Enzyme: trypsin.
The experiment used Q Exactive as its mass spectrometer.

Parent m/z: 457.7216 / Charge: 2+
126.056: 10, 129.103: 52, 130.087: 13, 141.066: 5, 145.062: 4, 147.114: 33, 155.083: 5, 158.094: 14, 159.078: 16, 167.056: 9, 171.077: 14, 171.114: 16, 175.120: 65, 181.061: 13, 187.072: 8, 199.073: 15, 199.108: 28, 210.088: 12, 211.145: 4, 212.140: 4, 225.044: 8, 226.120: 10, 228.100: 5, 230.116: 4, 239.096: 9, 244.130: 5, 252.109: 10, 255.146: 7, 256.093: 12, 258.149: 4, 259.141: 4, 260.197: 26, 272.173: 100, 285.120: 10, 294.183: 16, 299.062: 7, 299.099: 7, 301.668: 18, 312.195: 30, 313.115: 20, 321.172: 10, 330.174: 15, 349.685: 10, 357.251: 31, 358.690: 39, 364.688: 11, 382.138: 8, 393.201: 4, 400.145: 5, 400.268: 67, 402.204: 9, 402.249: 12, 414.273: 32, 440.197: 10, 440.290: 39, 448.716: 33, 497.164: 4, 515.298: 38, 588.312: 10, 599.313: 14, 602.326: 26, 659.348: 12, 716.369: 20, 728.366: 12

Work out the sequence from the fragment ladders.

For the precursor at m/z 457.7216 in charge state 2+, the neutral mass is 913.429 Da.

y ions: C-terminus first, starting mass water plus a proton (19.018):
y1 175.120: +156.102 = R
y2 272.173: +97.053 = P
y3 400.268: +128.095 = K
y4 515.298: +115.030 = D
y5 602.326: +87.028 = S
y6 659.348: +57.022 = G
y7 716.369: +57.021 = G
What remains between the final y ion and the whole peptide (MH+)? 198.07 = residues not identified by this step

b ladder (N-terminus first), start = proton (1.007):
b(n) 199.073: +198.066 = residues not identified by this step
b(n) 256.093: +57.020 = G
b(n) 313.115: +57.022 = G
b(n) 400.145: +87.030 = S

These singly charged ions give only part of the sequence: (198.066 Da)GGSDKPR.

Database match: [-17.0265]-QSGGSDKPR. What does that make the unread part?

198.066 = [-17.0265]-QS (calculated 198.064)
Whole peptide: calculated 913.425 Da, measured 913.429.

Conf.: 99%
Peak annotations: 175.120: y1, 272.173: y2, 400.268: y3, 515.298: y4, 258.149: y4(2+), 602.326: y5, 301.668: y5(2+), 659.348: y6, 330.174: y6(2+), 716.369: y7, 358.690: y7(2+), 402.204: y8(2+), 199.073: b2, 256.093: b3, 313.115: b4, 400.145: b5, 158.094: y1-NH3, 255.146: y2-NH3, 321.172: y6-H2O(2+), 349.685: y7-H2O(2+), 393.201: y8-H2O(2+), 181.061: b2-H2O, 382.138: b5-H2O, 497.164: b6-H2O, 171.077: a2, 228.100: a3, 285.120: a4, 448.716: precursor-H2O(2+), 145.062: internal SG, 244.130: internal DK